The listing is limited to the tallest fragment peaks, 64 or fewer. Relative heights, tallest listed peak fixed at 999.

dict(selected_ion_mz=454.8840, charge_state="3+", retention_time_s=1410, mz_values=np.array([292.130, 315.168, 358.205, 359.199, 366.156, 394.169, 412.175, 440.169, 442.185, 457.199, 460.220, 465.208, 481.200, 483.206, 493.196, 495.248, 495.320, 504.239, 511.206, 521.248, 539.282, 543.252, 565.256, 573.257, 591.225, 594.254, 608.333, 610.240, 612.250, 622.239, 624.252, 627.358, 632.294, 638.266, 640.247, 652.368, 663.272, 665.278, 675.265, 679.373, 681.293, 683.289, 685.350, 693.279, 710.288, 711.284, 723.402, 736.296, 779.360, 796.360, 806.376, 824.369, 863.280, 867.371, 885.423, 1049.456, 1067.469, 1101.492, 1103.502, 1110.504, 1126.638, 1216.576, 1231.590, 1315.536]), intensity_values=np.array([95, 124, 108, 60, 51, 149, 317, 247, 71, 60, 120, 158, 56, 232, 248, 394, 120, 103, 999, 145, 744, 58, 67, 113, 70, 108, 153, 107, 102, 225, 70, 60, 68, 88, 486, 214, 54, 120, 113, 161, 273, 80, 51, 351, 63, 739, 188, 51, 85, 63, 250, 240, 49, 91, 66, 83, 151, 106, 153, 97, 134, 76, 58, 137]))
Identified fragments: 539.28 = y4; 652.37 = y5 +L; 723.40 = y6 +A; 440.17 = b4; 511.21 = b5 +A; 640.25 = b6 +E; 711.28 = b7 +A; 824.37 = b8 +L; 358.21 = y3-H2O; 565.26 = y10-H2O²⁺; 493.20 = b5-H2O; 622.24 = b6-H2O; 693.28 = b7-H2O; 412.18 = a4; 612.25 = a6; 683.29 = a7; 292.13 = int YQ
Sequences that fit: {"SKAEAEALYQTK and an aluminium ion in place of three protons (+23.958 Da), position not fixed by the fragments": "possible"}
Observed mass: 1361.630 Da

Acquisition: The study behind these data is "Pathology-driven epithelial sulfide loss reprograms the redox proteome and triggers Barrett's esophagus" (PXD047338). Organism of origin: Homo sapiens. Sample details: material: esophageal biopsy. Digested with trypsin. Note that the instrument was timsTOF Pro 2.